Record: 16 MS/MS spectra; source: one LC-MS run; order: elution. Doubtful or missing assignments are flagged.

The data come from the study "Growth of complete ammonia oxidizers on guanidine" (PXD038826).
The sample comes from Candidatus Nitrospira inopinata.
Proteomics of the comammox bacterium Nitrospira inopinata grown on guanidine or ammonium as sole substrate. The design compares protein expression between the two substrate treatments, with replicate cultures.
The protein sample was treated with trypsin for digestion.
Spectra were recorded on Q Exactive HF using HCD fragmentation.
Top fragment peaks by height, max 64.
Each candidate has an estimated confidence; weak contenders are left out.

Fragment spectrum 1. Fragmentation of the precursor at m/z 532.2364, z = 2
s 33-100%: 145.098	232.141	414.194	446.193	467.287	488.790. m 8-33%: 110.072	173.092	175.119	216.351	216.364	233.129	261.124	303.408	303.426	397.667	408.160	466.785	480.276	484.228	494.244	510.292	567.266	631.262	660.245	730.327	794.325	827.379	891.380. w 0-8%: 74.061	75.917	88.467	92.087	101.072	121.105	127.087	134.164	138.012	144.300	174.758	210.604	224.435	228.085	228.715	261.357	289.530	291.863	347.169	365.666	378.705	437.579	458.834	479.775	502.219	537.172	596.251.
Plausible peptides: {"TAPYM[Oxidation]HDGR": "99%"}
Mods: oxidation on M5 | Formula: C44H66N14O15S | Backbone bonds with an ion: 7 of 8 | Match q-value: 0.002 | Neutral mass: 1062.458 Da | Residues the ladder does not order: T1-A2
Interpreted peaks: {"175.12": "y(1)", "232.14": "y(2)", "347.17": "y(3)", "484.23": "y(4)", "631.26": "y(5)", "794.33": "y(6)", "397.67": "y(6)^2", "891.38": "y(7)", "446.19": "y(7)^2", "173.09": "b(2)", "567.27": "y(5)-64", "730.33": "y(6)-64", "365.67": "y(6)-64^2", "827.38": "y(7)-64", "414.19": "y(7)-64^2", "74.06": "a(1)", "145.10": "a(2)", "408.16": "int(PYM[Oxidation])", "660.25": "int(PYM[Oxidation]HD)", "110.07": "immonium H"}

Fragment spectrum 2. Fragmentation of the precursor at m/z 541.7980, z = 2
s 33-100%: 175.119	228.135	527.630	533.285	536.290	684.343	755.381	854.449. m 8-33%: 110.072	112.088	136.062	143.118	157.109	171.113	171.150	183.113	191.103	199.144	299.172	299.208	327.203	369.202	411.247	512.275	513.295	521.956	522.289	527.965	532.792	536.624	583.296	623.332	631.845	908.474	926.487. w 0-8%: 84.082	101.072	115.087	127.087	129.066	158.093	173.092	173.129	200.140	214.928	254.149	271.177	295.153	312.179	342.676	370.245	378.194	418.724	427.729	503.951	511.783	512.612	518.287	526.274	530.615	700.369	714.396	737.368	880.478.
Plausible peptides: {"GAVVATGDVHR picked at isotope +1": "90%"}
Mods: none | Formula: C45H76N16O15 | Backbone bonds with an ion: 9 of 10 | Neutral mass: 1081.581 Da (M+1 peak) | Residues the ladder does not order: G1-A2
Interpreted peaks: {"175.12": "y(1)", "312.18": "y(2)", "411.25": "y(3)", "526.27": "y(4)", "583.30": "y(5)", "684.34": "y(6)", "342.68": "y(6)^2", "755.38": "y(7)", "378.19": "y(7)^2", "854.45": "y(8)", "427.73": "y(8)^2", "129.07": "b(2)", "228.14": "b(3)", "327.20": "b(4)", "157.11": "y(1)-18", "158.09": "y(1)-17", "295.15": "y(2)-17", "737.37": "y(7)-18", "418.72": "y(8)-18^2", "101.07": "a(2)", "200.14": "a(3)", "299.21": "a(4)", "143.12": "int(AV-28)", "171.11": "int(AV)", "171.15": "int(VV-28)", "173.09": "int(AT)", "199.14": "int(VV)", "110.07": "immonium H", "112.09": "immonium R-17"}

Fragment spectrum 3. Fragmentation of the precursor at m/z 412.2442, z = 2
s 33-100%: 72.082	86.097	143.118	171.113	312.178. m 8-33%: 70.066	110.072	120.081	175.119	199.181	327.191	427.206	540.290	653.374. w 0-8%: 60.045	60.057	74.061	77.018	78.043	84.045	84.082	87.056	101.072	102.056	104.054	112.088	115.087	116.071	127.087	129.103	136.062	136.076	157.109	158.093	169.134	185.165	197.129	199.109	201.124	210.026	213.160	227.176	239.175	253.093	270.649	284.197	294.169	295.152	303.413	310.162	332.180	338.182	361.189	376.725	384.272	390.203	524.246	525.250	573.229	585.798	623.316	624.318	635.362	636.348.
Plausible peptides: {"AVLIDHR": "95%"}
Mods: none | Formula: C36H62N12O10 | Backbone bonds with an ion: 6 of 6 | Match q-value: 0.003 | Neutral mass: 822.474 Da | Residues the ladder does not order: none
Interpreted peaks: {"175.12": "y(1)", "312.18": "y(2)", "427.21": "y(3)", "540.29": "y(4)", "270.65": "y(4)^2", "653.37": "y(5)", "327.19": "y(5)^2", "376.73": "y(6)^2", "171.11": "b(2)", "284.20": "b(3)", "157.11": "y(1)-18", "158.09": "y(1)-17", "294.17": "y(2)-18", "295.15": "y(2)-17", "635.36": "y(5)-18", "636.35": "y(5)-17", "143.12": "a(2)", "185.17": "int(VL-28)", "199.18": "int(LI-28)", "213.16": "int(VL)", "227.18": "int(LI)", "253.09": "int(DH)", "72.08": "immonium V", "86.10": "immonium L/I", "110.07": "immonium H", "112.09": "immonium R-17"}

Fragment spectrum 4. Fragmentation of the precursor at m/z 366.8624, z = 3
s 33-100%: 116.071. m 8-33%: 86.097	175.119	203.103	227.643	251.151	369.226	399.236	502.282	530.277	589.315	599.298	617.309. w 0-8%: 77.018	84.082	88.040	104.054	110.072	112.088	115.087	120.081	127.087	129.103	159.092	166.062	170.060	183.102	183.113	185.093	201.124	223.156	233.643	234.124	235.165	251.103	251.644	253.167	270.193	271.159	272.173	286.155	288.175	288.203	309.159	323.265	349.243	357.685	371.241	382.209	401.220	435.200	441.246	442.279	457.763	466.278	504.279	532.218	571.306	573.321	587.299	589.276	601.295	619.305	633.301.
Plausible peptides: {"DYRPTPPPR": "80%"}
Neutral mass: 1097.565 Da
Interpreted peaks: {"175.12": "y(1)", "272.17": "y(2)", "369.23": "y(3)", "466.28": "y(4)", "233.64": "y(4)^2", "435.20": "b(3)", "633.30": "b(5)", "88.04": "a(1)", "251.10": "a(2)", "112.09": "immonium R-17"}

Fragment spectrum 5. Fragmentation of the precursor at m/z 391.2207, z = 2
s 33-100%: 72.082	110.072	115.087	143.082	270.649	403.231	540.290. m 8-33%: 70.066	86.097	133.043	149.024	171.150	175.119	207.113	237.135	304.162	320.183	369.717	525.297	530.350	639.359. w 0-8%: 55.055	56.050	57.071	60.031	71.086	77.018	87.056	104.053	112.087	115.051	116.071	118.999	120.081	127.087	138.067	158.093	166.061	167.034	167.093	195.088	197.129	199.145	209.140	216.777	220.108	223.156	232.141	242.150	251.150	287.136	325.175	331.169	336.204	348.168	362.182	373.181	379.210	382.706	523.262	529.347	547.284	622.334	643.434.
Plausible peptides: not identified
Neutral mass: 780.427 Da

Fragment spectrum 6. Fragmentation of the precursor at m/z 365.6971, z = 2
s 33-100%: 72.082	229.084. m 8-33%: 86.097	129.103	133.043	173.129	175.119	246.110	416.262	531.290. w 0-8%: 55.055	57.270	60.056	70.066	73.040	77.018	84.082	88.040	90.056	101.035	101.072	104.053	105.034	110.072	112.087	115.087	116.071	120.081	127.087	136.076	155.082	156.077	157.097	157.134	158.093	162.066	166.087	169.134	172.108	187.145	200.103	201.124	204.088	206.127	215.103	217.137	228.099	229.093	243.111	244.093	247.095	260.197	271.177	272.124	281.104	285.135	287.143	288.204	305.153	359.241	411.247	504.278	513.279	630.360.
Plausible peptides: unknown
Neutral mass: 729.380 Da

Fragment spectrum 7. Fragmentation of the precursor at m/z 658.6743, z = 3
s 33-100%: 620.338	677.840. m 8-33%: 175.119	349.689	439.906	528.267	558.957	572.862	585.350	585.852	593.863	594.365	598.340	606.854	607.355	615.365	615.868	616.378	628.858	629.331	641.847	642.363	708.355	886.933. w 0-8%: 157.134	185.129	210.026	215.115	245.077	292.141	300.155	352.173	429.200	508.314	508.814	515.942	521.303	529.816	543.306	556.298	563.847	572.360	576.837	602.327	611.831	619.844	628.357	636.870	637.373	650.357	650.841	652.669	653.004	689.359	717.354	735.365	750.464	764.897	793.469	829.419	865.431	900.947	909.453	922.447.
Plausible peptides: no confident match
Neutral mass: 1973.001 Da

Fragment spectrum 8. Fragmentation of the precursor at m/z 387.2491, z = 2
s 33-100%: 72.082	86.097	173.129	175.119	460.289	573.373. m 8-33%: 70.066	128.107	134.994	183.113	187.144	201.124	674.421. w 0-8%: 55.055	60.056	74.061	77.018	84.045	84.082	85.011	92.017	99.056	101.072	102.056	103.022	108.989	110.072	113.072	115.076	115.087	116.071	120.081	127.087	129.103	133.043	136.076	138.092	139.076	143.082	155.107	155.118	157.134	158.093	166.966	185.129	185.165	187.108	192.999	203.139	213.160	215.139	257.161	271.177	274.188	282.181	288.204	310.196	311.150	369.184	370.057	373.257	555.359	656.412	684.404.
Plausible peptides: {"VTLSVVR": "98%"}
Mods: none | Formula: C34H64N10O10 | Backbone bonds with an ion: 6 of 6 | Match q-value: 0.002 | Neutral mass: 772.484 Da | Residues the ladder does not order: none
Interpreted peaks: {"175.12": "y(1)", "274.19": "y(2)", "373.26": "y(3)", "460.29": "y(4)", "573.37": "y(5)", "674.42": "y(6)", "201.12": "b(2)", "158.09": "y(1)-17", "257.16": "y(2)-17", "555.36": "y(5)-18", "656.41": "y(6)-18", "183.11": "b(2)-18", "173.13": "a(2)", "187.11": "int(SV)", "187.14": "int(TL-28)", "215.14": "int(TL)", "72.08": "immonium V", "74.06": "immonium T", "86.10": "immonium L/I"}

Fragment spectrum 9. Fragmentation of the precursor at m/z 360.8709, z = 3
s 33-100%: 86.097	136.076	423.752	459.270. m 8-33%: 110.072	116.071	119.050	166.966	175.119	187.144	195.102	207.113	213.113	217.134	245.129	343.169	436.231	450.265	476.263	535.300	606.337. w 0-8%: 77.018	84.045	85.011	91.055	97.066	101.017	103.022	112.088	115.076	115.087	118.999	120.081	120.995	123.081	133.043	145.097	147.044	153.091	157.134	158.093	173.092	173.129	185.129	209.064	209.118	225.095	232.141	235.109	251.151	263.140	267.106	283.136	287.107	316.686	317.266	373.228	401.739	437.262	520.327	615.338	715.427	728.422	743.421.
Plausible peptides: {"YATLRGPFR": "98%"}
Mods: none | Formula: C50H77N15O12 | Backbone bonds with an ion: 6 of 8 | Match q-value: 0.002 | Neutral mass: 1079.591 Da | Residues the ladder does not order: G6-F8
Interpreted peaks: {"175.12": "y(1)", "476.26": "y(4)", "316.69": "y(5)^2", "373.23": "y(6)^2", "423.75": "y(7)^2", "459.27": "y(8)^2", "235.11": "b(2)", "158.09": "y(1)-17", "615.34": "y(5)-17", "728.42": "y(6)-17", "450.27": "y(8)-18^2", "207.11": "a(2)", "145.10": "int(AT-28)", "173.09": "int(AT)", "217.13": "int(PF-28)", "245.13": "int(PF)", "86.10": "immonium L/I", "112.09": "immonium R-17", "120.08": "immonium F", "136.08": "immonium Y"}

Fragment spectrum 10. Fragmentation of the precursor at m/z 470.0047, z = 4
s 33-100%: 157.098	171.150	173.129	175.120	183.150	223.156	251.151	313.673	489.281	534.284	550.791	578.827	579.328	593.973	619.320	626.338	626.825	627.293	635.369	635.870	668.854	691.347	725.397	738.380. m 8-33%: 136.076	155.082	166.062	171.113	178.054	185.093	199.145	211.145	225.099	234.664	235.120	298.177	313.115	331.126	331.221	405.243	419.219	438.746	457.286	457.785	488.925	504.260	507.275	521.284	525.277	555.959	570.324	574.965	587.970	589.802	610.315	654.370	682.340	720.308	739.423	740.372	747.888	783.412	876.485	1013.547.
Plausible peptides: {"VVSPIEGQEEVIHERR": "98%"}
Mods: none | Formula: C80H133N25O27 | Backbone bonds with an ion: 8 of 15 | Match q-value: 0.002 | Neutral mass: 1875.990 Da | Residues the ladder does not order: S3-P4, G7-Q8, V11-E14
Interpreted peaks: {"175.12": "y(1)", "331.22": "y(2)", "405.24": "y(6)^2", "534.28": "y(8)^2", "626.83": "y(10)^2", "691.35": "y(11)^2", "747.89": "y(12)^2", "199.15": "b(2)", "525.28": "y(8)-18^2", "589.80": "y(9)-17^2", "682.34": "y(11)-18^2", "171.15": "a(2)", "626.34": "parent^3", "298.18": "int(SPI)"}

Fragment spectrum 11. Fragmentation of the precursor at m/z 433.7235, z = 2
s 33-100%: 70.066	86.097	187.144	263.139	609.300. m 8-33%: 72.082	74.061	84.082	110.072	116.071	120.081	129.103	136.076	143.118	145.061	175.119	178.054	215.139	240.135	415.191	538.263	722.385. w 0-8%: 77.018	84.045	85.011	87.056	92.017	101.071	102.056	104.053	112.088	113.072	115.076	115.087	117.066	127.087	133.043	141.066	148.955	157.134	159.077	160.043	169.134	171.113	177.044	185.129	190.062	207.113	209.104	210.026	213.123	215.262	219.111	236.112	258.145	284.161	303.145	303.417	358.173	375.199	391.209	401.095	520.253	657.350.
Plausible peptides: {"LGSASEFR": "35%"}
Neutral mass: 865.432 Da
Interpreted peaks: {"175.12": "y(1)", "538.26": "y(4)", "609.30": "y(5)", "171.11": "b(2)", "258.15": "b(3)", "520.25": "y(4)-18", "240.14": "b(3)-18", "143.12": "a(2)", "84.05": "immonium E-18", "86.10": "immonium L/I", "102.06": "immonium E", "112.09": "immonium R-17", "120.08": "immonium F"}

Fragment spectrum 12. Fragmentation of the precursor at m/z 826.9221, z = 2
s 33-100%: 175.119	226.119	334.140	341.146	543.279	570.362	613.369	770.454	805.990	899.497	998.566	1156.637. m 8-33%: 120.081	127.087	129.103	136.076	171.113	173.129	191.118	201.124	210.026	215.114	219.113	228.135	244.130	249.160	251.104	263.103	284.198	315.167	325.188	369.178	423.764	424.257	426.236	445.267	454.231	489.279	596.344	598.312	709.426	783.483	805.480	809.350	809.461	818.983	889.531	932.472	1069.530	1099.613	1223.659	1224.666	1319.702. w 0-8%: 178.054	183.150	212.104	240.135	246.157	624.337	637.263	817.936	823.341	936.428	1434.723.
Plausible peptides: {"AFDYGTVEPALGGTVR": "99%"}
Mods: none | Formula: C74H113N19O24 | Backbone bonds with an ion: 9 of 15 | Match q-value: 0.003 | Neutral mass: 1651.830 Da | Residues the ladder does not order: A1-F2, P9-L11, G12-V15
Interpreted peaks: {"175.12": "y(1)", "489.28": "y(5)", "770.45": "y(8)", "899.50": "y(9)", "998.57": "y(10)", "1099.61": "y(11)", "1156.64": "y(12)", "1319.70": "y(13)", "1434.72": "y(14)", "219.11": "b(2)", "334.14": "b(3)", "637.26": "b(6)-18", "191.12": "a(2)", "228.14": "int(LGG)", "315.17": "int(GGTV)", "120.08": "immonium F", "136.08": "immonium Y"}

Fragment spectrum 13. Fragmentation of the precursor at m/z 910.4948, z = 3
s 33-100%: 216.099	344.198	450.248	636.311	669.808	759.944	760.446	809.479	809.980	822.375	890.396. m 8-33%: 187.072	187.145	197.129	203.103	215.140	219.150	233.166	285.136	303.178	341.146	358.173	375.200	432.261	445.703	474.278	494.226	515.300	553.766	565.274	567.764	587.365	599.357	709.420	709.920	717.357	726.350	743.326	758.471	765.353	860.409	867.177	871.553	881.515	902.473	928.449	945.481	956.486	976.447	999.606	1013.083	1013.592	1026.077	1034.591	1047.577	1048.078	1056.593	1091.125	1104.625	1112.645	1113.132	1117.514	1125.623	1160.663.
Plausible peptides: no reliable match
Neutral mass: 2728.463 Da

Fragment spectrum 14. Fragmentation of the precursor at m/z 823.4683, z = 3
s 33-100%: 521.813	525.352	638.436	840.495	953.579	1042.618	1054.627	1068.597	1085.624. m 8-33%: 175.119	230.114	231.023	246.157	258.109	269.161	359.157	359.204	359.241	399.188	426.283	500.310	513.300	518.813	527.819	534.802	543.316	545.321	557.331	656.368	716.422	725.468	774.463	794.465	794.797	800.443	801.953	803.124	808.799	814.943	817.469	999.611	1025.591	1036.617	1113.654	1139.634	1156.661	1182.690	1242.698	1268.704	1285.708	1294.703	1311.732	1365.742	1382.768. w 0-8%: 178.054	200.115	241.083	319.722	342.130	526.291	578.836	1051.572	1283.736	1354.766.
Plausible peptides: no reliable match
Neutral mass: 2467.383 Da

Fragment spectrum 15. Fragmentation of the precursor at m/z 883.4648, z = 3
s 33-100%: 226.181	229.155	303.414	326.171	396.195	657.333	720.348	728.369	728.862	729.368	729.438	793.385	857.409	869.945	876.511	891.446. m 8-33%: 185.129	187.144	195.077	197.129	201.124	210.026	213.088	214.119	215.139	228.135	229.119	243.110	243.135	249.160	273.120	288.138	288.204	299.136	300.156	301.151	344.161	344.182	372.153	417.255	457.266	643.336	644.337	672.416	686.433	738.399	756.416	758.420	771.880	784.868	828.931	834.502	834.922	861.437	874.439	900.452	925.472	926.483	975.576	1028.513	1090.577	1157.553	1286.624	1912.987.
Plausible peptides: unknown
Neutral mass: 2647.373 Da

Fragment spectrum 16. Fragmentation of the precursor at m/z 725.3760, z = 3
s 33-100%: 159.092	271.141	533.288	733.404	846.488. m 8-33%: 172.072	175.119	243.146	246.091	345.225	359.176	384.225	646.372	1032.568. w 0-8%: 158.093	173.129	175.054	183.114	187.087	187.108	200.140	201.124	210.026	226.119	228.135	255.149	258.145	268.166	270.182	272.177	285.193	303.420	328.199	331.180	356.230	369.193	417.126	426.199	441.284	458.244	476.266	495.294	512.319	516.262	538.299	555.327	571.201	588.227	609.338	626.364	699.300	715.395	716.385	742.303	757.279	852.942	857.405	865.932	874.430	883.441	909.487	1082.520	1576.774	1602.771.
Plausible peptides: unassigned
Neutral mass: 2173.106 Da